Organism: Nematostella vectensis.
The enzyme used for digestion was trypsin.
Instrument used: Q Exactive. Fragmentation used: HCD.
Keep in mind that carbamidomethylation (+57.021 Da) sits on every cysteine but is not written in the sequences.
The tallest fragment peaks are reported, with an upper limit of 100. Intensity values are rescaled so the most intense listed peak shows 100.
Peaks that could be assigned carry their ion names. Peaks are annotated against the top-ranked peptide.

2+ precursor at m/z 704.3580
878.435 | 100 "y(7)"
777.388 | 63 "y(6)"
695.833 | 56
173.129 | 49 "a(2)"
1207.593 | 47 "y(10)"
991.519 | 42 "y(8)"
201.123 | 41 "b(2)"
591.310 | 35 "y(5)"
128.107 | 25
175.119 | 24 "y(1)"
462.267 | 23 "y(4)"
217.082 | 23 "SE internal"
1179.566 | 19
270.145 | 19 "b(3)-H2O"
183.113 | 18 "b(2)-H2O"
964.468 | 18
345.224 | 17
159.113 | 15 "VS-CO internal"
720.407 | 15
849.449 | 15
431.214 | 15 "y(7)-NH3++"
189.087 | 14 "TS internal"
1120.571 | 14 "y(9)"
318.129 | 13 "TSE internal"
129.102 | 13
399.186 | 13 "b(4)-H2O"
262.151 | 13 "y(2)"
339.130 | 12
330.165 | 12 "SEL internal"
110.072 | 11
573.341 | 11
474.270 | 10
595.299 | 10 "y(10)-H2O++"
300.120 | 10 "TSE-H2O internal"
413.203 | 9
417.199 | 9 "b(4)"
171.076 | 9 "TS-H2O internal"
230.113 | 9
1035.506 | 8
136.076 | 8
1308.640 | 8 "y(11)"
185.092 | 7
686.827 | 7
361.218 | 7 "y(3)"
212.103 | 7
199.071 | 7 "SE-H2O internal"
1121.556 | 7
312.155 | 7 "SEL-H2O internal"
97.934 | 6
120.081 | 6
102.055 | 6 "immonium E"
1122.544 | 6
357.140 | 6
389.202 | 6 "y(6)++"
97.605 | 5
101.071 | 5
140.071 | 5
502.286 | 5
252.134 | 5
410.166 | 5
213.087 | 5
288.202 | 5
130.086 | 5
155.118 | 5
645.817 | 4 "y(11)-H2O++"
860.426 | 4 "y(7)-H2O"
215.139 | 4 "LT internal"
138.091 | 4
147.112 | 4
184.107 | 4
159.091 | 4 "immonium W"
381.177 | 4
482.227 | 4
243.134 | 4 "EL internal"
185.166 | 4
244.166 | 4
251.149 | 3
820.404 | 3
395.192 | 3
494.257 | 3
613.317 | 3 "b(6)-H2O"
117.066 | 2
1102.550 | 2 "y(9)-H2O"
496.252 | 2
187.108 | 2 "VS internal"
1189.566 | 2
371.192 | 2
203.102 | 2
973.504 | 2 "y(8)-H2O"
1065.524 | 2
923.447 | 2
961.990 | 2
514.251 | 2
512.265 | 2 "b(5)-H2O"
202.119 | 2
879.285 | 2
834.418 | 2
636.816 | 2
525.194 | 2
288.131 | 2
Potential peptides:
1. VTSELTWETVSR - 0.99
Modifications: none
Calculated mass: 1406.7042 Da
Error: -1.9 ppm
Matched intensity: 62%
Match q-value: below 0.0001